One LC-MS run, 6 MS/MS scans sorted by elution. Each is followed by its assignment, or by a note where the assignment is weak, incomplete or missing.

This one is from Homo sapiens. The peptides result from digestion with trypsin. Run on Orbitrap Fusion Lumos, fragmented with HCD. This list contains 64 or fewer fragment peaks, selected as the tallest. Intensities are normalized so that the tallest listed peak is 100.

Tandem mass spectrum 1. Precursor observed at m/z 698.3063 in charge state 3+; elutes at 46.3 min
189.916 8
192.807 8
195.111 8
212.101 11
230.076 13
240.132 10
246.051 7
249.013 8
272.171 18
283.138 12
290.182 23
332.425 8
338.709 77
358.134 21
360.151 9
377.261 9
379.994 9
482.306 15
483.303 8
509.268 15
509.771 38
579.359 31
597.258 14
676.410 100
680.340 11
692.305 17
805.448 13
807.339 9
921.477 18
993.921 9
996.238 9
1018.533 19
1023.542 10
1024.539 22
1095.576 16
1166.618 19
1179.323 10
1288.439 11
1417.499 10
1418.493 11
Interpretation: (+57.02)-GDQPAASGDSDDDEPPPLPR (0.40)
Annotated peaks:
mz,ion
676.410,y6
338.709,y6^2+
579.359,y5
290.182,y5^2+
358.134,b3
272.171,y2
692.305,p-H2O^3+
482.306,y4
597.258,b6
805.448,y7
230.076,b2
1288.439,b13
1418.493,b14 isotope
1417.499,b14
240.132,int(PAA)
195.111,int(PP)

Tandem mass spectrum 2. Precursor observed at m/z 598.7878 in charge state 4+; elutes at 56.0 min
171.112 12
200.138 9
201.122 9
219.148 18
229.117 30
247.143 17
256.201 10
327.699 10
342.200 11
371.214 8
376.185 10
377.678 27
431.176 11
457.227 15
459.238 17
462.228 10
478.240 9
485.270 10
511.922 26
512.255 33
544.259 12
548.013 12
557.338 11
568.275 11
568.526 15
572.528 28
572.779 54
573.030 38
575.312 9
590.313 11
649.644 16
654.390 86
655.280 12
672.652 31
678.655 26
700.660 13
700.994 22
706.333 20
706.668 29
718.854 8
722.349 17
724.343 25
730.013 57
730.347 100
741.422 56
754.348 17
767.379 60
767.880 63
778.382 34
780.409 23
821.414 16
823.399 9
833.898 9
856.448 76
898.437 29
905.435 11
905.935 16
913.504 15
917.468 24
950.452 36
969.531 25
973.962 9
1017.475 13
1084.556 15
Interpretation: VAMSH(+57.02)FEPNEYIHYDLLEK (0.30); or VAM(+57.02)SHFEPNEYIHYDLLEK (0.20); or (+57.02)-VAMSHFEPNEYIHYDLLEK (0.20)
Same sequence; the site is what is uncertain.
Annotated peaks, taking the likeliest candidate:
mz,ion
767.880,y12^2+ isotope
767.379,y12^2+
512.255,y12^3+ isotope
706.668,b17^3+ isotope
511.922,y12^3+
917.468,y7
780.409,y6
706.333,b17^3+
754.348,int(PNEYIH)
459.238,y7^2+
905.935,y14^2+ isotope
171.112,b2
342.200,int(DLL)
905.435,y14^2+
718.854,y11^2+

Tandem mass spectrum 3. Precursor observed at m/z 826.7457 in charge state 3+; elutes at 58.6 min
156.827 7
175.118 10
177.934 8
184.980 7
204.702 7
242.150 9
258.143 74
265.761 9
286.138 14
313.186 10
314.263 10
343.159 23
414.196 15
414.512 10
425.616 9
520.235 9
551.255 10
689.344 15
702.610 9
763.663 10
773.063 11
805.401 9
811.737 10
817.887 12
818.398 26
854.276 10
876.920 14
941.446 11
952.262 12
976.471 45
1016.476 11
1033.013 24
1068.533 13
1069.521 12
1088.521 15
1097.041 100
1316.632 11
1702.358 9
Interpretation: (+57.02)-DLGALAQVHAENGDIVEEEQKR (0.35)
Annotated peaks:
mz,ion
1097.041,y20^2+
258.143,a2
976.471,y17^2+
818.398,y6
1033.013,y18^2+
343.159,b3
414.196,b4
876.920,y15^2+
286.138,b2
1068.533,y19^2+
1316.632,y11
175.118,y1
313.186,int(LAQ)
242.150,int(LGA)

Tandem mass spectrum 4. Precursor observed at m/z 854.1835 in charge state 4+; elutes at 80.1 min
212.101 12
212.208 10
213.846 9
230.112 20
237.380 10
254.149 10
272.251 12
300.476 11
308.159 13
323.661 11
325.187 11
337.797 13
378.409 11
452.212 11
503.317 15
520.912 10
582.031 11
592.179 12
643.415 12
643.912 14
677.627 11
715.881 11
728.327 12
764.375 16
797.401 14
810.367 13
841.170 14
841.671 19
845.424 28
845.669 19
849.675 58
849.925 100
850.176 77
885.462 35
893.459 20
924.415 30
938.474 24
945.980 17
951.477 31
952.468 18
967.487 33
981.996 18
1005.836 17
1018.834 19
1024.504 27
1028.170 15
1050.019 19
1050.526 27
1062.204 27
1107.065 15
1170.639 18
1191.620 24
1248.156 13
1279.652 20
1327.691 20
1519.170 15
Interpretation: QTIGNSC(+57.02)GTIGLIHAVANNQDK(+57.02)LGFEDGSVLK (0.10); or QTIGNSC(+57.02)GTIGLIHAVANNQD(+57.02)KLGFEDGSVLK (0.10); or QTIGNSC(+57.02)GTIGLIH(+57.02)AVANNQDKLGFEDGSVLK (0.10)
Same sequence; the site is what is uncertain.
Annotated peaks, taking the likeliest candidate:
mz,ion
849.925,p-NH3^4+
850.176,p-NH3^4+ isotope
849.675,p-H2O^4+
967.487,y27^3+
951.477,y9
1050.526,y19^2+ isotope
1062.204,y30^3+
1024.504,y29^3+
938.474,y26^3+
1191.620,y22^2+
230.112,b2
1050.019,y19^2+
952.468,b19-H2O^2+
945.980,y17^2+
503.317,y5
1248.156,y23^2+
212.101,b2-H2O
325.187,b3-H2O

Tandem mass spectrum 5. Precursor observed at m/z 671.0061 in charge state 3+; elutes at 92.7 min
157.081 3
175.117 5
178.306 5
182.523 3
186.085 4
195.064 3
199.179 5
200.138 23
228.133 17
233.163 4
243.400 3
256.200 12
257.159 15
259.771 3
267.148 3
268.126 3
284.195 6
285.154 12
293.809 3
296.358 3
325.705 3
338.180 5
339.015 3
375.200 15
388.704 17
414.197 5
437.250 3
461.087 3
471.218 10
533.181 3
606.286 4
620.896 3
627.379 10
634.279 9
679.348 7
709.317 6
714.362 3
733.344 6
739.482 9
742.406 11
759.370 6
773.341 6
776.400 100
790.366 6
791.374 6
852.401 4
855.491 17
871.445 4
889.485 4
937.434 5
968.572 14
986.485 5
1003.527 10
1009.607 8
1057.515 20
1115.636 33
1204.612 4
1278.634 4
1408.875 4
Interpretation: (+57.02)-NLEGYVGFANLPNQVYR (0.70)
Annotated peaks:
mz,ion
776.400,y6
200.138,int(NL-CO)
388.704,y6^2+
228.133,int(NL)
375.200,int(VGFA)
257.159,a2
285.154,b2
471.218,b4
1003.527,y8
634.279,b5
679.348,y5
733.344,b6
790.366,b7
773.341,b7-NH3
759.370,y6-NH3
338.180,y2
175.117,y1
937.434,b8
414.197,b3
889.485,y7
1204.612,y10-NH3
186.085,int(AN)
606.286,a5
437.250,y3
268.126,b2-NH3

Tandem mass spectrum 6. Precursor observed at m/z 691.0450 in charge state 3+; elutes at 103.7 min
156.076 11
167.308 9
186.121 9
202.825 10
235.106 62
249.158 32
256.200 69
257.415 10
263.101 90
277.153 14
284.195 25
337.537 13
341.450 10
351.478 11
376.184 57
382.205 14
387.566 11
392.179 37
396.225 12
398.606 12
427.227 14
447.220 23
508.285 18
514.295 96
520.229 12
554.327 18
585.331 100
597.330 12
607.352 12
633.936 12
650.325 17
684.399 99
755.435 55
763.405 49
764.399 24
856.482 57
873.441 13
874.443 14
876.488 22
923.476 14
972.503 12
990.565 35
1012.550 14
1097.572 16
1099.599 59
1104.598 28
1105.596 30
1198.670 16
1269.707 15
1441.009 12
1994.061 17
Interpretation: DFLAGGVAAAVSK(+27.99)TAVAPIER (0.90)
Mods: formylation on K13
Theoretical neutral mass: 2070.1110 Da
Explained intensity: 53%
Annotated peaks:
mz,ion
585.331,y5
684.399,y6
514.295,y4
263.101,b2
235.106,a2
1099.599,y10
376.184,b3
856.482,y8
755.435,y7
447.220,b4
650.325,b14-NH3^2+
1198.670,y11
1269.707,y12
873.441,b10
972.503,b11